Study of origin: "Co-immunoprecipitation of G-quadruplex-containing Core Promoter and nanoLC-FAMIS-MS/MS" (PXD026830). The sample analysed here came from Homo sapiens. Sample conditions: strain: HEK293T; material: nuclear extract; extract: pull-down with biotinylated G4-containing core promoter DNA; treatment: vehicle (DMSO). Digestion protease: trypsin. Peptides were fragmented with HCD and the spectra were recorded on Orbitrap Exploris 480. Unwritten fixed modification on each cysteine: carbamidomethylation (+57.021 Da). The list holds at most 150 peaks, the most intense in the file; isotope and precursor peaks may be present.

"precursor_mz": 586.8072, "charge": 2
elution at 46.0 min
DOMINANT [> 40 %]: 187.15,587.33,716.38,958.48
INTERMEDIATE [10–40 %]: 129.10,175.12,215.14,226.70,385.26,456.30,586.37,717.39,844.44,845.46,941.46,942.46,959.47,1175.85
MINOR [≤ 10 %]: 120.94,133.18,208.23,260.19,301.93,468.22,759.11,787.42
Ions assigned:
175.12: y(1)
187.15: a(2)
215.14: b(2)
385.26: y(3)
456.30: y(4)
716.38: y(6)
787.42: y(7)
844.44: y(8)
941.46: y(9)-NH3
942.46: y(9)-NH3 13C
958.48: y(9)
959.47: y(9) 13C
Peptide call: TLNGAEMAPIR
Est. probability: 0.99
Close rivals: nothing close
PTMs: none; Calculated mass: 1171.6019 Da; Precursor mass error: -1.8 ppm; Explained intensity: 66%; Bond coverage: 7 of 10; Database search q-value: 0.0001; Protein's organism: Homo sapiens; Neutral mass: 1171.600 Da; Residues whose order the peaks leave open: T1-L2, E6-M7, P9-I10